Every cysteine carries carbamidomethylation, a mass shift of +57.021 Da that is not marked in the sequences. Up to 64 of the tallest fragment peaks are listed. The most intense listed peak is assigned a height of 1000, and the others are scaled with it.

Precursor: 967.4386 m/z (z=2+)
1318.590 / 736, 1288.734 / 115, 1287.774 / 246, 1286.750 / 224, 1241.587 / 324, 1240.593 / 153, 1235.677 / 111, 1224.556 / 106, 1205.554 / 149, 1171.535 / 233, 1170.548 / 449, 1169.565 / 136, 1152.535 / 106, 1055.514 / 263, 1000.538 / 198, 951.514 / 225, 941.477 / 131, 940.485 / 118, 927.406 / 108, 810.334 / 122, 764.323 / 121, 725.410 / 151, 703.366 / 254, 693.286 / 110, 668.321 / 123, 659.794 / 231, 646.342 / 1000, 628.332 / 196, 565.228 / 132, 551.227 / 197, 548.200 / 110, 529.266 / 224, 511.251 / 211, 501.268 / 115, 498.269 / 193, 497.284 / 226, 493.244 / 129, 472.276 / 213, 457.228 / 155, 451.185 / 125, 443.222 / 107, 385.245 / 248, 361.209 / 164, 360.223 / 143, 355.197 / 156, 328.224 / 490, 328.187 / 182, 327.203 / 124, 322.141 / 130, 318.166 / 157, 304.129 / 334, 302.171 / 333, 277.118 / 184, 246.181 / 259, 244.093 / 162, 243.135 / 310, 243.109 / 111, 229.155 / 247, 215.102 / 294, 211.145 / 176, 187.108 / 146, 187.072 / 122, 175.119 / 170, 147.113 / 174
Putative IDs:
#1 SSFENQAN(deam)N(deam)TDNIHNVK [55%]
#2 SSFENQAN(deam)NTDNIHN(deam)VK [20%]
#3 SSFENQANNTDN(deam)IHNVK selected as M+1 [10%]
#4 SSFENQAN(deam)NTDN(deam)IHNVK [10%]
Ion assignments under the best match:
y1 147.11
y2-NH3 229.16
y2 246.18
b3-H2O 304.13
b3 322.14
y3 360.22
b4 451.19
y4 497.28
b5-NH3 548.20
b5 565.23
b6 693.29
b7 764.32
y8 940.49
y9 1055.51
y10-H2O 1152.54
y10 1170.55
y11-NH3 1224.56
y11 1241.59

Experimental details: Proteins were subjected to digestion with trypsin. Acquisition instrument: Q Exactive.